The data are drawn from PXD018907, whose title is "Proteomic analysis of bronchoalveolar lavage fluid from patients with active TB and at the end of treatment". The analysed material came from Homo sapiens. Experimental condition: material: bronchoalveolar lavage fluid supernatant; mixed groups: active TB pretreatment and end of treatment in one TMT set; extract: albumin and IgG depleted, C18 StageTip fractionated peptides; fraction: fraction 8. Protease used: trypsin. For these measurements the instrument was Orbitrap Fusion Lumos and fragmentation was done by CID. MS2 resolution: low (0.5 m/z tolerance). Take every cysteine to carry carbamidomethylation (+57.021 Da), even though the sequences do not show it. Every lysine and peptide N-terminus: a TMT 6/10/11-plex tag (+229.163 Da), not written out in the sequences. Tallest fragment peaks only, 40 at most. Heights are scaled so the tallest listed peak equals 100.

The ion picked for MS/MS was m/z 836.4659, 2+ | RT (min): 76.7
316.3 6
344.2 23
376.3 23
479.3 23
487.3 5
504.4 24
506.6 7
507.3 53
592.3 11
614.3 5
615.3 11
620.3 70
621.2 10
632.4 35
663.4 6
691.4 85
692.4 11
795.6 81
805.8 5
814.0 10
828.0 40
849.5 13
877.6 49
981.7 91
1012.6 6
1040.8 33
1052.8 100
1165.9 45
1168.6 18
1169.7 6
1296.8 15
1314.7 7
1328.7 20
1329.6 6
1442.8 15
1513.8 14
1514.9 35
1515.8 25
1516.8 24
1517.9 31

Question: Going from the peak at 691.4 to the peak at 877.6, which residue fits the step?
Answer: The interval measures 186.2 and matches tryptophan (W), residue mass 186.1.

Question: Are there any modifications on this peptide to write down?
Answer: Modifications to report: none.

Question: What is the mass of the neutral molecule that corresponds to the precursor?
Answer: Taking the proton mass 1.00728 off the m/z and then multiplying by 2 gives 1670.917 Da.

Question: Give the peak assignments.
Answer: 376.3 = y1+ +K, 504.4 = y2+ +Q, 632.4 = y3+ +Q, 795.6 = y4+ +Y, 981.7 = y5+ +W, 1052.8 = y6+ +A, 1165.9 = y7+ +L, 1328.7 = y8+ +Y, 344.2 = b1+ +N, 507.3 = b2+ +Y, 620.3 = b3+ +L, 691.4 = b4+ +A, 877.6 = b5+ +W, 1040.8 = b6+ +Y, 1168.6 = b7+ +Q, 1296.8 = b8+ +Q, 487.3 = y2-NH3+, 614.3 = y3-H2O+, 615.3 = y3-NH3+, 316.3 = a1+, 479.3 = a2+, 592.3 = a3+, 663.4 = a4+, 849.5 = a5+, 1012.6 = a6+, 621.2 = b3+ isotope, 692.4 = b4+ isotope, 1169.7 = b7+ isotope, 1329.6 = y8+ isotope

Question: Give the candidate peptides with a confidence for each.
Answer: NYLAWYQQK
Reliability: 99%
Competing matches: none found

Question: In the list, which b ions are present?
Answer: b1, b2, b3, b4, b5, b6, b7 and b8.

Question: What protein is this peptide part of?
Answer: Immunoglobulin kappa variable 4-1 (IGKV4-1, P06312), residues 57 to 65; it is shared, with other genes numbering 1.